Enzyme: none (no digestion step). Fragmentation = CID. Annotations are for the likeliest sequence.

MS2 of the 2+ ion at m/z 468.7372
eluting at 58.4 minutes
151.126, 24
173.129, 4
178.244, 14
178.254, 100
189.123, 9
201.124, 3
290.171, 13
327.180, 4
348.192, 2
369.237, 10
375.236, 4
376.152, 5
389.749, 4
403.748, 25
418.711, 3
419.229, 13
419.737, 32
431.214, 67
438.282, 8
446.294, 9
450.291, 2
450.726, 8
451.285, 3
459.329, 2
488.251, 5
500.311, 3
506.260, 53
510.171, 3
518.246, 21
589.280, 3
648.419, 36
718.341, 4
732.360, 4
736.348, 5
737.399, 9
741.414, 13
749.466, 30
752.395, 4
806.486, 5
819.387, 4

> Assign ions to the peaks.
- a2, 173.129
- b2, 201.124
- b3, 348.192
- b4, 419.229
- y4, 431.214
- b5-18, 488.251
- b5, 506.260
- y5, 518.246
- y6, 589.280
- y7-18, 718.341
- b7, 732.360
- y7, 736.348
- b8, 819.387

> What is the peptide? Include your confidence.
SIFASPESV [almost certain, 99%]
Probably co-isolated: APRLPITGL, 2+, precursor 469.29. Ions: y2 189.123, y3 290.171, b4 438.282, y5 500.311, b6 648.419, b7 749.466, b8 806.486